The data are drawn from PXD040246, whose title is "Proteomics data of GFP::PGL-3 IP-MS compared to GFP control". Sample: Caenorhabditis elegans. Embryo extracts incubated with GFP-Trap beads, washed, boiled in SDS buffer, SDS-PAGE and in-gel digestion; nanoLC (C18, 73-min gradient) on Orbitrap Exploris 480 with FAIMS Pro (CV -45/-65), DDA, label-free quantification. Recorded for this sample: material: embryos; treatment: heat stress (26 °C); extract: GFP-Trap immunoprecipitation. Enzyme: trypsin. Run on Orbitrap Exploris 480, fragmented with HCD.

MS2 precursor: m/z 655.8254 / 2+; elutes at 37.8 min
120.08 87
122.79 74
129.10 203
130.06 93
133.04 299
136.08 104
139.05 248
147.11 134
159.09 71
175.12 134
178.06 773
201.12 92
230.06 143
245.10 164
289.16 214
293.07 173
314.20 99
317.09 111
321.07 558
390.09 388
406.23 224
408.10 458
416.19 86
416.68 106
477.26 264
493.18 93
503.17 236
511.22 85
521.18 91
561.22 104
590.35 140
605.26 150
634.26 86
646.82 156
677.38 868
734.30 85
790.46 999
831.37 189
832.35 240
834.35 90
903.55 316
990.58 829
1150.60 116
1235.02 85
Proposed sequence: C[Carbamidomethyl]C[Carbamidomethyl]SIISIASTAK
Assignment confidence: 99%
Elemental formula: C53H95N15O19S2 | Calculated mass: 1309.6370 Da | Precursor mass error: -0.6 ppm | Matched intensity: 66% | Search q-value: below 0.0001 | Protein match: Kinetochore-associated protein rod-1 (rod-1, Q20849)
Peak annotations: 129.10 is y1-H2O, 133.04 is a1, 147.11 is y1, 201.12 is y2-NH3, 293.07 is a2, 314.20 is SII internal, 321.07 is b2, 390.09 is b3-H2O, 406.23 is y4, 408.10 is b3, 477.26 is y5, 503.17 is b4-H2O, 521.18 is b4, 590.35 is y6, 634.26 is b5, 646.82 is parent-H2O^2+, 677.38 is y7, 790.46 is y8, 903.55 is y9, 990.58 is y10, 1150.60 is y11